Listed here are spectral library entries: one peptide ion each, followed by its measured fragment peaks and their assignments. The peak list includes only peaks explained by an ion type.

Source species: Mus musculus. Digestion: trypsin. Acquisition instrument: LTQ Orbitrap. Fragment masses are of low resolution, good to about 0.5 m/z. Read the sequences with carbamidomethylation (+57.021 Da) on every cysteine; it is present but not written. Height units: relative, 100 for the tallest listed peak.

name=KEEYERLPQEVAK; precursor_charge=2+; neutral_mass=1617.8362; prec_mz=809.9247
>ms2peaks
587.6 / 11 "b9^2"
671.5 / 31 "y6"
679.3 / 21 "b5"
680.5 / 11 "b5+i"
681.6 / 64 "y11^2"
701.7 / 100 "b11^2"
737.0 / 86 "b12^2 or y12-18^2"
746.0 / 61 "y12^2"
784.5 / 18 "y7"
835.6 / 19 "b6"
920.6 / 11 "a7"
940.7 / 26 "y8"
941.6 / 12 "y8+i"
948.6 / 42 "b7"
949.6 / 22 "b7+i"
1173.6 / 16 "b9"
1232.8 / 22 "y10"
1233.7 / 11 "y10+i"
1302.8 / 43 "b10"
1303.6 / 18 "b10+i"
1401.9 / 28 "b11"
1472.8 / 11 "b12"
1473.6 / 11 "b12+i"
Certainty: secure

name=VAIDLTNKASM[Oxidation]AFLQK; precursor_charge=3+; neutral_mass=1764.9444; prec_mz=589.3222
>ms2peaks
399.2 / 11 "b4"
512.3 / 9 "b5"
533.0 / 38 "y14^3"
535.3 / 8 "y4"
577.7 / 48 "y10^2"
606.4 / 12 "y5"
616.5 / 12 "b12^2"
628.2 / 56 "y11^2"
684.6 / 34 "y12^2"
689.8 / 14 "b13^2"
742.0 / 61 "y13^2"
746.6 / 10 "b14^2"
753.5 / 8 "y6"
798.4 / 100 "y14^2"
810.4 / 13 "b15^2"
834.0 / 16 "y15^2"
840.4 / 10 "y7"
Certainty: secure

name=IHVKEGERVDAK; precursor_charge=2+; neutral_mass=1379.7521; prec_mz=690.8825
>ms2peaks
218.2 / 10 "y2"
251.1 / 39 "b2"
350.2 / 33 "b3"
566.0 / 10 "y10^2"
570.4 / 10 "y5-18"
582.5 / 100 "b10^2"
588.4 / 23 "y5"
618.0 / 31 "b11^2"
646.4 / 26 "b6-18"
682.0 / 94 "precursor-18^2"
774.4 / 23 "y7"
1031.6 / 51 "y9"
1032.6 / 23 "y9+i"
1130.7 / 38 "y10"
1131.8 / 28 "y10+i"
1163.5 / 97 "b10"
1164.7 / 54 "b10+i"
Certainty: secure